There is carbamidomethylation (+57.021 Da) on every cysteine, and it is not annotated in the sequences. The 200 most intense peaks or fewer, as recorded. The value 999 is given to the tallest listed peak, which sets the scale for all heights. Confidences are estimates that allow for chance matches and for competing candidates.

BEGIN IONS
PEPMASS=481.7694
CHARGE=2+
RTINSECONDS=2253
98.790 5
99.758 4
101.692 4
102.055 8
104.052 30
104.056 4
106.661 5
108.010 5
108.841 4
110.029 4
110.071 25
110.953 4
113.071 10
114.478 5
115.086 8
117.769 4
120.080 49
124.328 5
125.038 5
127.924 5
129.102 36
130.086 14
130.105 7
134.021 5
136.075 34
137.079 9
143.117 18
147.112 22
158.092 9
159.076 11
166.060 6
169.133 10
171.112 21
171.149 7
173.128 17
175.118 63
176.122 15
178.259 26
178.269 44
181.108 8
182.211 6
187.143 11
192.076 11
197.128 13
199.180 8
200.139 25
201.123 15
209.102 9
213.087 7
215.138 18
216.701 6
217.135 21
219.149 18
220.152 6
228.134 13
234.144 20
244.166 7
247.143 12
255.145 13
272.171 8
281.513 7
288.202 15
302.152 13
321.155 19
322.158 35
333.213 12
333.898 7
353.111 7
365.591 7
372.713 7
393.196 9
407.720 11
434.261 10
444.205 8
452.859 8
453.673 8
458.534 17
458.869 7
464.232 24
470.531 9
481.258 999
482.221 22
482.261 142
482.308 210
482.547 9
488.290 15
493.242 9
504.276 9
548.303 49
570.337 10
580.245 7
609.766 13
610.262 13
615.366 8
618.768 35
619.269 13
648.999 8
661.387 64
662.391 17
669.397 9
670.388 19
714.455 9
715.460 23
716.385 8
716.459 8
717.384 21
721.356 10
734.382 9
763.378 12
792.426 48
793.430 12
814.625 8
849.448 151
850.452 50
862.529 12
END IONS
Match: LGMLNTVSK
Match confidence: 0.99
PTMs: none
Molecular formula: C41H75N11O13S
Theoretical neutral mass: 961.5267 Da
Mass error: -2.5 ppm
Intensity explained: 19%
Bonds covered: 8 of 8
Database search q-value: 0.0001
Protein: SH3 domain containing GRB2 like 3, endophilin A3 (SH3GL3, A0A2I3M6Q8)
Position in protein: 75-83
Neutral mass: 961.524 Da
Interpreted peaks:
M immonium	104.052
y1-H2O	129.102
y1-NH3	130.086
y1-H2O iso1	130.105
a2	143.117
y1	147.112
b2	171.112
y2	234.144
b3	302.152
y3	333.213
y4	434.261
y5	548.303
y6	661.387
y6 iso1	662.391
y7	792.426
y7 iso1	793.430
y8	849.448
y8 iso1	850.452

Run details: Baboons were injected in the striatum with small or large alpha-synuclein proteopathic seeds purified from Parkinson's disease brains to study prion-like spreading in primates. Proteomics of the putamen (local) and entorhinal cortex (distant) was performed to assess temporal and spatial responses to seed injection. Experimental condition: organism: Papio (baboon). The peptides result from digestion with trypsin. The instrument in this experiment was Orbitrap Fusion Lumos; ions were fragmented by HCD.